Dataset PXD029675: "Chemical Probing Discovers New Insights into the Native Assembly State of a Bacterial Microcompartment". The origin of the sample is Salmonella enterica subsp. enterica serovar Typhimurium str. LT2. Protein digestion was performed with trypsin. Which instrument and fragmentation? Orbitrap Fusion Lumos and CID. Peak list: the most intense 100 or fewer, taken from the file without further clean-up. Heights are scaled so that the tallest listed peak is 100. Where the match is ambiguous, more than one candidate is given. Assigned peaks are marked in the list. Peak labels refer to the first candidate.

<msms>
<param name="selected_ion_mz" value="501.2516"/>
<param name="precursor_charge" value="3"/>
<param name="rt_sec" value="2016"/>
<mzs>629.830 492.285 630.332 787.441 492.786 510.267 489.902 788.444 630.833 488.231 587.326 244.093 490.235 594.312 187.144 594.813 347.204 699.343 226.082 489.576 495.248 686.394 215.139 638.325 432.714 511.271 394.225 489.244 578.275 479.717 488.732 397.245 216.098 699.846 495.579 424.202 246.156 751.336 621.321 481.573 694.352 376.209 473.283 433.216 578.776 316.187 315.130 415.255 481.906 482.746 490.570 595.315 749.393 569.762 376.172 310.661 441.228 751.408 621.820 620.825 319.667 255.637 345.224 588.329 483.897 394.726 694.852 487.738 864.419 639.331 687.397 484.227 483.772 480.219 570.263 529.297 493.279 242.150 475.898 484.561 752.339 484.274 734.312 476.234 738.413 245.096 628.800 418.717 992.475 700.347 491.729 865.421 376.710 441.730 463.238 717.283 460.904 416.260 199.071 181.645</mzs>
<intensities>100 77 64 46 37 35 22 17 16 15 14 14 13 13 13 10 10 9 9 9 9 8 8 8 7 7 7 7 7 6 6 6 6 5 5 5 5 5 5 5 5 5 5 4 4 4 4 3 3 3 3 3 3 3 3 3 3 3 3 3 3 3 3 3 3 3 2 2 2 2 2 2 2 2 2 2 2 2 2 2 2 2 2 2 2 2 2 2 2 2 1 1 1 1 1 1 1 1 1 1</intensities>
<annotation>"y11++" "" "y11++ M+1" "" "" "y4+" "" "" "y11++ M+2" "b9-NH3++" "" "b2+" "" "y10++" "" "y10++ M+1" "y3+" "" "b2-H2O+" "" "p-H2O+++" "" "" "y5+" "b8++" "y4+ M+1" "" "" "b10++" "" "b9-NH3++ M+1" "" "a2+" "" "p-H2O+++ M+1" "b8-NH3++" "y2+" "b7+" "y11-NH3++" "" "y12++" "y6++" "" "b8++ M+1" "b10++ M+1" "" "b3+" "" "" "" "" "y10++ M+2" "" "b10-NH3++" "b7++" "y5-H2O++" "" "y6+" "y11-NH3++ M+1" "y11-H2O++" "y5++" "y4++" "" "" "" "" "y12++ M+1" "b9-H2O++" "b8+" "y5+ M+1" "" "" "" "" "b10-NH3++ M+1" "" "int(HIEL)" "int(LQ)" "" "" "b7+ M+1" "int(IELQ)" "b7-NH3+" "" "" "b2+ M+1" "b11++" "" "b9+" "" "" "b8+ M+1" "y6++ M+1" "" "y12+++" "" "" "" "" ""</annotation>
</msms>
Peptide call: NEAGHIELQYTAR
Confidence: 0.99
Other possibilities: nothing close
Elemental formula: C64H100N20O22; Calculated mass: 1500.7321 Da; Mass error: +0.6 ppm; Share of listed intensity explained: 54%; Cleavages seen: 8 of 12; Observed mass: 1500.733 Da